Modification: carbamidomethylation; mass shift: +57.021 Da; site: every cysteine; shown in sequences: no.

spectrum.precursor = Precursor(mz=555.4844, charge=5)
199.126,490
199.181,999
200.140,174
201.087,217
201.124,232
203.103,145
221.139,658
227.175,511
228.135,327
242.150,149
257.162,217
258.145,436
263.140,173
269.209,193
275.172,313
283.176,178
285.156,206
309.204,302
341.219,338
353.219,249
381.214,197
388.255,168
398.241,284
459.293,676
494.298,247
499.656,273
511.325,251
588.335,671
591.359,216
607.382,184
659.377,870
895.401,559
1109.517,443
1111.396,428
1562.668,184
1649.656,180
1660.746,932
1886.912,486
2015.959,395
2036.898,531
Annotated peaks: y2 275.172; y3 388.255; y4 459.293; y5 588.335; y6 659.377; y18 2036.898; b2 227.175; b3 341.219; b5 511.325; b17 1886.912; b18 2015.959; y2-H2O 257.162; y2-NH3 258.145; b5-NH3 494.298; b6-NH3 607.382; a2 199.181; int(LN-CO) 200.140; int(AE) 201.087; int(LN) 228.135; int(LQ) 242.150; int(NLG) 285.156; int(LNLG) 398.241
Assignment: LLNLGLITESQAHTLEDEVAEALQK, carrying a calcium ion in place of two protons (+37.947 Da) at an undetermined site 40%
Observed mass: 2772.386 Da

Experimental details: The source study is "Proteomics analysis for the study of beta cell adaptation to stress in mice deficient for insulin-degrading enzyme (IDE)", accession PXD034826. Species of origin: Mus musculus. The sample: strain: NOD; material: pancreatic islets. The peptides result from digestion with trypsin. Instrument = timsTOF. Fragment m/z values are singly charged equivalents where a charge could be assigned, and as recorded otherwise.